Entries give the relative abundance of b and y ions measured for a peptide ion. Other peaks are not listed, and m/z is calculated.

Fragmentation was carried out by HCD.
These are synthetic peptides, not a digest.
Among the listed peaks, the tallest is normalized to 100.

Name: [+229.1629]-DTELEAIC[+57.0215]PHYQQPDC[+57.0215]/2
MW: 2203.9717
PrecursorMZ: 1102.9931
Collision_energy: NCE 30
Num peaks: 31
179.048 7 y1
294.075 13 y2
345.197 14 b1
391.128 55 y3
446.245 4 b2
519.187 11 y4
575.287 19 b3
647.245 5 y5
688.371 14 b4
698.342 67 b10++
779.874 35 b11++
810.309 5 y6
817.414 35 b5
843.903 77 b12++
888.451 50 b6
907.933 100 b13++
947.368 7 y7
956.459 2 b14++
1001.535 48 b7
1013.973 19 b15++
1044.420 19 y8
1161.566 52 b8
1204.451 6 y9
1317.535 1 y10
1388.572 2 y11
1395.678 11 b10
1517.615 2 y12
1558.741 5 b11
1686.799 4 b12
1814.858 2 b13
1860.789 1 y15

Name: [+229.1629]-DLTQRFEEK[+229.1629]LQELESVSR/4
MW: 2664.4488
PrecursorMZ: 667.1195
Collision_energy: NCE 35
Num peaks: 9
175.119 100 y1
345.197 50 b1
448.251 50 y4
659.367 100 b12+++
740.076 50 b14+++
769.086 50 b15+++
774.427 100 y17+++
831.120 50 b17+++
838.457 50 y12++

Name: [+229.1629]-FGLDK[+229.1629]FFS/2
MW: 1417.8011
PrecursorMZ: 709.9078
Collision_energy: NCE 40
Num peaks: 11
377.239 35 b1
434.260 34 b2
510.318 28 b5++
547.344 22 b3
583.852 20 b6++
657.387 12 b7++
662.371 100 b4
757.445 49 y4
872.472 12 y5
985.556 7 y6
1042.577 19 y7

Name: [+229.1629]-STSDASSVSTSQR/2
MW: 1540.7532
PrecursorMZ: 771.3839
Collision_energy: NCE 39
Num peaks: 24
175.119 54 y1
303.178 9 y2
317.202 38 b1
390.210 9 y3
418.250 18 b2
491.257 8 y4
505.282 9 b3
578.289 13 y5
620.309 100 b4
677.358 7 y6
691.346 23 b5
764.390 11 y7
778.378 25 b6
851.422 16 y8
865.410 39 b7
922.459 92 y9
964.478 21 b8
1037.486 8 y10
1051.510 13 b9
1124.518 17 y11
1152.558 7 b10
1225.566 19 y12
1239.590 3 b11
1367.649 16 b12

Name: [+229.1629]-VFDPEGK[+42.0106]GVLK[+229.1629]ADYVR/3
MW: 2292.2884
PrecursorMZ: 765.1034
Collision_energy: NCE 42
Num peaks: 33
175.119 42 y1
274.187 4 y2
329.239 43 b1
437.251 67 y3
476.307 18 b2
490.790 2 y6++
547.332 3 y7++
552.278 5 y4
591.334 100 b3
596.866 1 y8++
623.315 6 y5
625.377 4 y9++
688.387 2 b4
710.430 1 y10++
738.940 8 y11++
803.462 2 y12++
817.429 6 b5
835.998 1 b11++
851.988 25 y13++
874.451 4 b6
909.502 1 y14++
929.030 2 b13++
980.573 4 y6
983.036 1 y15++
1010.561 1 b14++
1044.556 2 b7
1093.657 6 y7
1101.578 3 b8
1192.725 1 y8
1200.646 2 b9
1249.747 6 y9
1476.874 4 y11
1702.969 2 y13

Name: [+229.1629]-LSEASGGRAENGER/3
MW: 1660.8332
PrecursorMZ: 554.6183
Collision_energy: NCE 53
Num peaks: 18
175.119 100 y1
181.095 2 y3++
304.162 4 y2
343.254 32 b1
361.183 11 y3
430.286 35 b2
475.226 21 y4
494.275 3 b8++
552.263 2 y11++
559.329 53 b3
594.315 2 b10++
604.269 10 y5
630.366 14 b4
651.336 2 b11++
675.306 18 y6
717.398 6 b5
774.419 4 b6
831.441 4 b7